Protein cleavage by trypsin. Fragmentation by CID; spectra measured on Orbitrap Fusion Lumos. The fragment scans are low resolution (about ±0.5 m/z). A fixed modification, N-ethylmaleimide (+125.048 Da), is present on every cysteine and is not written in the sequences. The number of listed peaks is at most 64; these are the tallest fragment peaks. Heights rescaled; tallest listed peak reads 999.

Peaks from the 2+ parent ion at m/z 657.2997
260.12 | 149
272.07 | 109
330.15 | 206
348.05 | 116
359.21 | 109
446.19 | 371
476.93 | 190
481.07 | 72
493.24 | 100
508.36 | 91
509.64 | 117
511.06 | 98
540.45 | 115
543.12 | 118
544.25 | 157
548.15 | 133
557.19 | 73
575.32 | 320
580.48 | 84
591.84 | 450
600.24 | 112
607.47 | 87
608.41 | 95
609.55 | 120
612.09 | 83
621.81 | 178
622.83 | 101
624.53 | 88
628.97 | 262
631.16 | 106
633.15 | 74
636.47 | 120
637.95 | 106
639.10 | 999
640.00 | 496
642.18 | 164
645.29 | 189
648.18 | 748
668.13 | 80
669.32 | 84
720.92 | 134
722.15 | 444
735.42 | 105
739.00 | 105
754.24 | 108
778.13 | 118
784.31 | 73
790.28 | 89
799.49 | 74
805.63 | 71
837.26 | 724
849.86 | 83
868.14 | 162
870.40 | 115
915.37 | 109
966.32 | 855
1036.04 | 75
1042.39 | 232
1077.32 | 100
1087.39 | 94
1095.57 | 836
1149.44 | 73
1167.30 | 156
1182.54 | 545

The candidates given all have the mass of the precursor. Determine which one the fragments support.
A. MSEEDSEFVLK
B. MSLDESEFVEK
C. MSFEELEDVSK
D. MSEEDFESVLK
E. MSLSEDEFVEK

The peptide is MSEEDFESVLK (D). Tally of matched b and y ions: 12 for A, 5 for B, 6 for C, 16 for D and 5 for E.

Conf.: confident, 99%
Matched peaks: 260.12 is y2 | 348.05 is b3 | 359.21 is y3 | 446.19 is y4 | 476.93 is b4 | 548.15 is y9 2+ | 557.19 is y5-H2O | 575.32 is y5 | 591.84 is y10 2+ or b5 | 648.18 is p-H2O 2+ | 722.15 is y6 | 739.00 is b6 | 837.26 is y7 | 868.14 is b7 | 966.32 is y8 | 1036.04 is b9-H2O | 1077.32 is y9-H2O | 1095.57 is y9 | 1149.44 is b10-H2O | 1167.30 is b10 | 1182.54 is y10